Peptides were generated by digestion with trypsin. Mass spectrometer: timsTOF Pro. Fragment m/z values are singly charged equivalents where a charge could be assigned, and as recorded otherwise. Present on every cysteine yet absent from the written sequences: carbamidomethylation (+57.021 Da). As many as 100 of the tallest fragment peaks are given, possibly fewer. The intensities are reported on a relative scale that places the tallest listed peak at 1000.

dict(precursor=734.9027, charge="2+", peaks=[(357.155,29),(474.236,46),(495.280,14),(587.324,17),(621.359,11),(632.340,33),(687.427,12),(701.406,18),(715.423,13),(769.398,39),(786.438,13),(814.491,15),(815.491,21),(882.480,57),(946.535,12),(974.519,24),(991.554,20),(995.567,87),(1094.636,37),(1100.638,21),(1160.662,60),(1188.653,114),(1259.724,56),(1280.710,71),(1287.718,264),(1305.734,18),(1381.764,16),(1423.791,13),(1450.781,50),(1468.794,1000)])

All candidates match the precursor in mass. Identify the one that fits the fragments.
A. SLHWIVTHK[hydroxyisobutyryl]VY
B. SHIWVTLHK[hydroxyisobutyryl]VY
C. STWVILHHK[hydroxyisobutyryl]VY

STWVILHHK[hydroxyisobutyryl]VY, candidate C.

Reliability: probable, 90%
Explained peaks:
| m/z | ion |
|---|---|
| 1468.79 | precursor |
| 1287.72 | b_10 |
| 1188.65 | b_9 |
| 995.57 | y_7 |
| 1280.71 | y_9 |
| 1160.66 | a_9 |
| 882.48 | y_6 |
| 1259.72 | a_10 |
| 474.24 | b_4 |
| 769.40 | y_5 |
| 1094.64 | y_8 |
| 632.34 | y_4 |
| 357.16 | b_3-18 |
| 974.52 | b_8 |
| 587.32 | b_5 |
| 1381.76 | y_10 |
| 495.28 | y_3 |